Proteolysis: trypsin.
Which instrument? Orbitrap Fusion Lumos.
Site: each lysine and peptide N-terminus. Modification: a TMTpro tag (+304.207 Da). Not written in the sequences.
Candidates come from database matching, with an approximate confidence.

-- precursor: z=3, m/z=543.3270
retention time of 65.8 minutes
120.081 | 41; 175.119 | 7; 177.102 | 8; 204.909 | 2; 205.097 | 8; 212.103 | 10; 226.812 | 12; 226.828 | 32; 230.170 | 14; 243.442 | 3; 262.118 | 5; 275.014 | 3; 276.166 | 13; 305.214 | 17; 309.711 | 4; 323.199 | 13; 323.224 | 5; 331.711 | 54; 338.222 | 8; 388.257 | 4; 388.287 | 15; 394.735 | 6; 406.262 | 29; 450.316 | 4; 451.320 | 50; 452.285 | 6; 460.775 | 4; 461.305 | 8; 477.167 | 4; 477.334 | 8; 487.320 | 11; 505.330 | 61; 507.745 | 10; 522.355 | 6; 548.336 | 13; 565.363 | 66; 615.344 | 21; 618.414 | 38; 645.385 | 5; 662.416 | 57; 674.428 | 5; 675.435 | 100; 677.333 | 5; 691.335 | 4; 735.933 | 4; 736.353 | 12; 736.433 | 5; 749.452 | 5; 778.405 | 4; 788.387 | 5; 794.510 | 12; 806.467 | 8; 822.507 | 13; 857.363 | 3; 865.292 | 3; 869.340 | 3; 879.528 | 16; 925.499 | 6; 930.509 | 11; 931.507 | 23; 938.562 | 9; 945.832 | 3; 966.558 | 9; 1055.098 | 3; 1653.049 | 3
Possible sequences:
- TVIGFGSPNK (prob. 99%)
Modifications: only the fixed ones; Chemical formula: C62[13C]14H124N14[15N]4O20; Theoretical neutral mass: 1626.9590 Da; Precursor error: +0.1 ppm; Intensity explained: 70%; Backbone bonds with an ion: 9 of 9; Observed mass: 1626.959 Da
Peak labels:
ion	m/z
F immonium	120.08
int GF-CO	177.10
int GF	205.10
int PN	212.10
int GFG	262.12
tag ion	305.21
y3-NH3^2	323.20
y3^2	331.71
y5-H2O^2	394.74
b1	406.26
y1	451.32
a2	477.33
b2-H2O	487.32
b2	505.33
y2-NH3	548.34
y2	565.36
b3	618.41
y3-NH3	645.39
y3	662.42
b4	675.44
y4	749.45
a5	794.51
y5	806.47
b5	822.51
b6	879.53
a7	938.56
b7	966.56